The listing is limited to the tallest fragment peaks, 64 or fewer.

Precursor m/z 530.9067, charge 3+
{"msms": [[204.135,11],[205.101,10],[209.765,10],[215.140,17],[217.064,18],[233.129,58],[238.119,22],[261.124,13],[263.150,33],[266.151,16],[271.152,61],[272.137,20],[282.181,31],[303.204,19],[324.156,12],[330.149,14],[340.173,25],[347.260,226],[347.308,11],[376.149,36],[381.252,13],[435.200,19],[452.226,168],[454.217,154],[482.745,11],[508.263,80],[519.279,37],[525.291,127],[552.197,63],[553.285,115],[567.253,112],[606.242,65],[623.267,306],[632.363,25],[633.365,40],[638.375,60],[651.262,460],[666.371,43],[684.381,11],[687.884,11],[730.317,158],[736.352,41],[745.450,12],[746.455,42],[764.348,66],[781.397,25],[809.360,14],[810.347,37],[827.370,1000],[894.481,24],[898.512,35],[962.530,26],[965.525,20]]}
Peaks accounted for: 233.129 int(PY-CO), 261.124 int(PY), 271.152 b2+, 272.137 y2-NH3+, 340.173 b3-H3PO4+, 376.149 int(PYD), 435.200 y3-NH3+, 452.226 y3+, 454.217 b4-H3PO4+, 552.197 b4+, 553.285 b5-H3PO4+, 567.253 y4+, 623.267 a5+, 651.262 b5+, 666.371 b6-H3PO4+, 730.317 y5+, 736.352 a6+, 764.348 b6+, 809.360 y6-H2O+, 810.347 y6-NH3+, 827.370 y6+
Match: RNS(+79.97)NVIPYDYNR
How sure: very high, 99%
PTMs: phosphorylation on S3; Elemental formula: C65H100N21O24P; Monoisotopic mass: 1589.6988 Da; Mass error: -0.3 ppm; Intensity explained: 73%; Bond coverage: 7 of 11; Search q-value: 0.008; From protein: Receptor-type tyrosine-protein phosphatase C (PTPRC, P08575); Measured neutral mass: 1589.698 Da; Order not shown by the fragments: R1-N2, S3-N4, Y10-R12

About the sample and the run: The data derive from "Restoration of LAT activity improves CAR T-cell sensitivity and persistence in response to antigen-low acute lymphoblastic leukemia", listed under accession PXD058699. The origin of the sample is Homo sapiens. Protease: trypsin. MS used: Q Exactive HF-X. Processing: isotope clusters collapsed and converted to charge 1; other peaks left as measured.